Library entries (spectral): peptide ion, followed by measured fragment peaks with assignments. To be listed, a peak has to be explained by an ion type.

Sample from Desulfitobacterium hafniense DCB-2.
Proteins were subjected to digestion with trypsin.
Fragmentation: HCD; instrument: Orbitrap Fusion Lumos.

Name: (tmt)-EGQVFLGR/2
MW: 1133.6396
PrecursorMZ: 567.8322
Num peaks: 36
112.088 8 immonium R-NH3
120.082 43 immonium F
158.094 24 y1-NH3
175.121 53 y1
186.089 13 int GQ
215.116 19 y2-NH3
219.151 3 int VF-CO
230.172 40 intact tag
232.143 13 y2
233.167 9 int FL-CO
247.146 5 int VF
261.162 5 int FL
285.158 11 int GQV
328.201 13 y3-NH3
331.221 15 a1
345.228 9 y3
359.216 20 b1
416.238 12 b2
432.228 4 int GQVF
475.271 6 y4-NH3
492.297 11 y4
516.303 21 a3
544.298 100 b3
558.827 5 p-H2O 2+
559.321 3 p-NH3 2+
591.366 11 y5
615.372 29 a4
643.367 96 b4
719.426 5 y6
759.421 3 y7-NH3
762.441 21 a5
776.448 58 y7
790.436 74 b5
875.526 5 a6
903.521 16 b6
960.544 6 b7
Estimated probability: 99%

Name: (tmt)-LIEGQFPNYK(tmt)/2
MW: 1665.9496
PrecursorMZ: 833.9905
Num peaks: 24
136.077 5 immonium Y
212.105 8 int PN
230.172 100 intact tag
315.262 20 a1
333.158 6 int GQF
343.258 54 b1
376.279 16 y1
428.347 7 a2
456.343 29 b2
539.343 11 y2
557.392 9 a3
585.386 30 b3
642.408 9 b4
733.415 7 y4-NH3
742.473 21 a5
750.441 92 y4
770.467 47 b5
889.544 19 a6
897.511 17 y5
917.537 24 b6
1082.592 18 y7
1128.629 7 b8
1211.637 17 y8
1324.717 9 y9
Estimated probability: 99%

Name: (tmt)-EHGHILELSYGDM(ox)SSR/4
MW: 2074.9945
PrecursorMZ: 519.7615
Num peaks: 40
110.073 13 immonium H
136.077 79 immonium Y
158.094 5 y1-NH3
175.121 19 y1
199.183 3 int IL-CO
215.141 3 int LE-CO
227.178 3 int IL
230.173 7 intact tag
243.137 5 int LE
245.127 4 y2-NH3
262.154 9 y2
331.176 6 y3-H2O
332.160 3 y3-NH3
345.684 100 b4 2+
349.187 21 y3
356.222 3 int ILE
359.217 6 b1
402.227 50 b5 2+
432.225 29 y4-CH4SO
458.770 27 b6 2+
468.283 2 a2
496.224 12 y4
496.278 10 b2
523.291 53 b7 2+
547.253 13 y5-CH4SO
553.300 24 b3
579.834 7 b8 2+
604.275 43 y6-CH4SO
611.252 7 y5
614.345 12 b9-H2O 2+
623.350 3 b9 2+
650.264 3 y6-H2O
662.365 8 a4
668.274 24 y6
690.361 33 b4
767.340 10 y7-CH4SO
775.451 3 a5
803.446 8 b5
831.339 4 y7
854.373 4 y8-CH4SO
Estimated probability: 99%

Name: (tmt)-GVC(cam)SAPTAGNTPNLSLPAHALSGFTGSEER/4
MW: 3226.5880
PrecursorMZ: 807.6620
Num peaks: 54
110.072 20 immonium H
171.114 11 int PT-CO
175.121 10 y1
181.099 18 int PT-H2O
184.110 5 int PN-CO
199.110 8 int PT
209.105 9 int AH
212.105 34 int PN
216.100 7 int NT
230.172 5 intact tag
273.122 5 int GNT
287.194 6 b1
304.164 12 y2
306.159 6 int PAH
325.190 14 int PNL
327.169 4 int PTAG
358.269 7 a2
377.197 7 int PAHA
386.264 14 b2
412.223 9 int PNLS
441.213 5 int PTAGN
490.282 6 int PAHAL
518.301 5 a3
546.296 21 b3
577.263 7 y5
605.334 17 a4
615.318 18 b4-H2O
633.329 60 b4
645.813 8 y12 2+
676.372 39 a5
678.311 8 y6
686.356 9 b5-H2O
704.367 100 b5
729.859 11 y14 2+
825.381 6 y7
874.473 5 a7
882.403 19 y8
884.458 6 b7-H2O
902.469 15 b7
945.511 4 a8
969.435 43 y9
973.506 11 b8
992.009 6 y19 2+
1030.528 12 b9
1082.520 40 y10
1144.572 8 b10
1153.558 50 y11
1290.617 19 y12
1361.654 7 y13
1440.697 5 y14-H2O
1441.690 6 y14-NH3
1458.707 76 y14
1571.793 6 y15
1658.824 9 y16
Estimated probability: 99%

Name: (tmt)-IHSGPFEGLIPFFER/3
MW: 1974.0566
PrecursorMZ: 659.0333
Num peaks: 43
110.072 10 immonium H
120.082 11 immonium F
155.083 5 int GP
175.121 33 y1
217.136 36 int PF-CO
230.172 21 intact tag
240.663 15 b2 2+
245.131 35 int PF
249.126 6 int FE-CO
275.173 7 b3-H2O 2+
277.121 12 int FE
284.179 6 b3 2+
287.138 6 y2-NH3
303.685 34 b4-H2O 2+
312.690 28 b4 2+
315.263 10 a1
343.258 25 b1
348.182 10 y5 2+
361.217 20 b5 2+
392.200 8 int PFF
431.196 10 int GPFE
434.208 11 y3-NH3
434.752 16 b6 2+
451.234 11 y3
480.318 31 b2
490.270 4 b7-H2O 2+
499.273 11 b7 2+
518.779 4 b8-H2O 2+
521.244 5 int PFFE
527.785 44 b8 2+
539.355 9 a3
567.351 15 b3
598.303 18 y4
606.361 15 b4-H2O
624.373 65 b4
678.331 13 y5-NH3
695.358 100 y5
808.443 12 y6
868.498 4 b6
921.527 6 y7
978.549 32 y8
1054.562 14 b8
1107.593 17 y9
Estimated probability: 99%

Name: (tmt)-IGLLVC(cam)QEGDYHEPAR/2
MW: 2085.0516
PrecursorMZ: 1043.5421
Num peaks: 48
110.072 15 immonium H
136.077 5 immonium Y
141.103 4 int PA-CO
158.094 3 y1-NH3
169.098 3 int PA
175.120 17 y1
229.131 5 y2-NH3
230.172 100 intact tag
267.111 6 int HE
284.199 4 int GLL
289.099 3 int C(cam)Q
301.132 6 int YH
315.262 27 a1
325.200 3 y3-H2O
326.185 14 y3-NH3
343.212 49 y3
343.257 23 b1
400.279 36 b2
418.141 3 int C(cam)QE
430.175 9 int YHE
472.255 4 y4
485.369 26 a3
513.364 48 b3
598.454 8 a4
609.313 7 y5
626.448 38 b4
697.524 4 a5
725.518 22 b5
755.351 4 y6-NH3
772.379 77 y6
857.551 5 a6
870.382 5 y7-NH3
872.439 4 b13 2+
885.549 8 b6
944.428 22 y8
1013.609 7 b7
1073.471 9 y9
1114.657 3 a8
1142.652 8 b8
1201.533 6 y10
1314.700 26 b10
1361.561 18 y11
1449.771 4 a11
1460.630 13 y12
1477.765 6 b11
1573.713 13 y13
1686.800 3 y14
1743.824 16 y15
Estimated probability: 99%